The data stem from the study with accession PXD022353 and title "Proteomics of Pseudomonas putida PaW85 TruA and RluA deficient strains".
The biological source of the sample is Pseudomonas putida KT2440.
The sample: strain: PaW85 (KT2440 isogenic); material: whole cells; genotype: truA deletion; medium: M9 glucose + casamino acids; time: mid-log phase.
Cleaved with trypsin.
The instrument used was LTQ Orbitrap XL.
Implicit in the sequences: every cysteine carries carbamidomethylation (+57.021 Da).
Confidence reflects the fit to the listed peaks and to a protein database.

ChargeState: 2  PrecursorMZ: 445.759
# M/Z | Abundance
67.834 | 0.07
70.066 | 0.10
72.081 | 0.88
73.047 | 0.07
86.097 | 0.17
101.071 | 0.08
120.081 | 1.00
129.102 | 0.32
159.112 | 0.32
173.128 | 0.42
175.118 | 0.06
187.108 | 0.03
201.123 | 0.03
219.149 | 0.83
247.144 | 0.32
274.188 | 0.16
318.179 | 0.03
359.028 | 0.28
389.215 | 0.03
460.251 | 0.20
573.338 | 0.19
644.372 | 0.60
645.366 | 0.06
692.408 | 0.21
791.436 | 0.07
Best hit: VFAIANQK (prob. 0.99)
Bonds covered: 5 of 7
Peaks accounted for: y3 389.215; y4 460.251; y5 573.338; y6 644.372; y7 791.436; b2 247.144; b3 318.179; y1-H2O 129.102; a2 219.149; imm. V 72.081; imm. L/I 86.097; imm. Q 101.071; imm. F 120.081